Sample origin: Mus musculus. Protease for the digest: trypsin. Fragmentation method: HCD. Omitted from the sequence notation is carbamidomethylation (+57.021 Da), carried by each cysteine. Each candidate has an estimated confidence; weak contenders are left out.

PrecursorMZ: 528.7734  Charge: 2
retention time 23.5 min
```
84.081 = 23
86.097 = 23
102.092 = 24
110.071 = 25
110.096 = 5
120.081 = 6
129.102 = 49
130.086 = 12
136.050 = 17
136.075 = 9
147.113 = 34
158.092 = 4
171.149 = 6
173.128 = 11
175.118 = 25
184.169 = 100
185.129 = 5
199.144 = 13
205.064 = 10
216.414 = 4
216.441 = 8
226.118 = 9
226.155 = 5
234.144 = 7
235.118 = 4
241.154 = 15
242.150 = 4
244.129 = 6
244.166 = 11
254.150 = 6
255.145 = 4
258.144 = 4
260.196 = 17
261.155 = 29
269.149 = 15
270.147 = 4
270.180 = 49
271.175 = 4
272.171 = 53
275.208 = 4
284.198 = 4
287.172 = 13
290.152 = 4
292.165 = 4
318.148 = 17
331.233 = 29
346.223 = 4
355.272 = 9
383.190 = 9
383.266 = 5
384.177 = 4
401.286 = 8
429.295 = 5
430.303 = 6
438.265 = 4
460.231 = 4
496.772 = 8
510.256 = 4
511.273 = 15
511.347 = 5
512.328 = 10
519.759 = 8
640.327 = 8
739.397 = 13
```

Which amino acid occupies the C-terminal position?
Lysine, i.e. K.

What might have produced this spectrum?
1) M(+15.99)GIVSDYKK: 0.99

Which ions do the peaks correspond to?
129.102 (y1-18); 147.113 (y1); 86.097 (immonium L/I); 84.081 (immonium K-17); 318.148 (b3); 739.397 (y6); 130.086 (y1-17); 205.064 (b2); 136.075 (immonium Y); 640.327 (y5); 496.772 (prec-64(2+)); 254.150 (b3-64); 290.152 (a3); 275.208 (y2)

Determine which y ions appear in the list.
y1, y2, y5 and y6.

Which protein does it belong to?
Ubiquitin-like modifier-activating enzyme 5 (Uba5, Q8VE47), residues 60 to 68.